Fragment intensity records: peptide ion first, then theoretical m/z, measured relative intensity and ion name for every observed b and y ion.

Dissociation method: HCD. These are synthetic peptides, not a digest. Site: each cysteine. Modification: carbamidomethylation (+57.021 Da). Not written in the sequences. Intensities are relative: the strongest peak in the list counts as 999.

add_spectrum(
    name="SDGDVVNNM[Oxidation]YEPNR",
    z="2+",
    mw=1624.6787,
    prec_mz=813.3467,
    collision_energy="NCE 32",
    moz=[386.215, 375.115, 1053.442, 1152.510, 474.183, 678.321, 515.257, 203.066, 939.399, 175.119, 260.088, 825.356, 573.251, 1251.579, 289.162, 470.203, 1423.627, 687.294, 801.337, 948.373, 576.759, 1366.606, 712.317, 626.293, 1111.436],
    rel=[999, 600, 480, 333, 291, 234, 218, 209, 170, 105, 98, 96, 60, 36, 34, 14, 13, 13, 11, 11, 10, 9, 5, 4, 4],
    assignment=["y3", "b4", "y8", "y9", "b5", "y5", "y4", "b2", "y7", "y1", "b3", "y6", "b6", "y10", "y2", "y7 2+", "y12", "b7", "b8", "b9", "y9 2+", "y11", "y12 2+", "y10 2+", "b10"]
)

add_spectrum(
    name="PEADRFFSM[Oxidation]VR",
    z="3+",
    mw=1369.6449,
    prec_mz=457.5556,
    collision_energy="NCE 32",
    moz=[637.303, 572.782, 175.119, 227.103, 479.750, 508.255, 655.323, 537.263, 802.392, 285.138, 274.187, 421.223],
    rel=[999, 648, 192, 164, 123, 81, 72, 50, 41, 37, 34, 18],
    assignment=["y10 2+", "y9 2+", "y1", "b2", "y7 2+", "y4", "y5", "y8 2+", "y6", "b5 2+", "y2", "y3"]
)

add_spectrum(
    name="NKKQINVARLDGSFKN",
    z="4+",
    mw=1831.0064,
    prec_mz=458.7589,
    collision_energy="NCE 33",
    moz=[133.061, 504.267, 553.801, 712.902, 261.156, 610.823, 243.145, 499.299, 573.328, 186.124, 669.386, 530.630, 371.240, 552.278, 786.436, 612.383, 250.153, 408.224, 475.604, 495.256, 306.695, 427.586, 640.875, 731.394, 413.251, 468.749, 363.716, 795.442, 667.365, 446.593, 524.627, 1007.527, 351.549, 369.537],
    rel=[999, 317, 279, 230, 187, 153, 140, 131, 124, 107, 104, 85, 79, 70, 62, 61, 58, 58, 56, 53, 43, 38, 34, 28, 28, 24, 23, 23, 22, 16, 14, 12, 10, 10],
    assignment=["y1", "y9 2+", "y10 2+", "b13 2+", "y2", "y11 2+", "b2", "b4", "y15 3+", "b3 2+", "b12 2+", "y14 3+", "b3", "y5", "b14 2+", "b5", "b4 2+", "y3", "b13 3+", "y4", "b5 2+", "b11 3+", "b11 2+", "y13 2+", "b7 2+", "y8 2+", "b6 2+", "y14 2+", "y12 2+", "b12 3+", "b14 3+", "y9", "b9 3+", "y10 3+"]
)

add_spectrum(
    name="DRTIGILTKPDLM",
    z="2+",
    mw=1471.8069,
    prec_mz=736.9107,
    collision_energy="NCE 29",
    moz=[998.599, 475.222, 605.843, 769.457, 679.397, 656.373, 870.504, 662.385, 603.317, 263.142, 548.330, 704.365, 817.449, 486.267, 543.289, 272.135, 373.183, 378.169, 150.058, 987.554, 1210.679, 385.232, 435.756, 1201.686, 499.803, 930.533, 1100.638],
    rel=[999, 977, 598, 364, 349, 339, 314, 236, 150, 142, 118, 89, 87, 69, 40, 36, 32, 29, 24, 21, 21, 19, 16, 16, 9, 9, 6],
    assignment=["b9", "y4", "b11 2+", "b7", "y12 2+", "b6", "b8", "b12 2+", "y5", "y2", "b10 2+", "y6", "y7", "b4", "b5", "b2", "b3", "y3", "y1", "y9", "b11", "b7 2+", "b8 2+", "y11", "b9 2+", "y8", "y10"]
)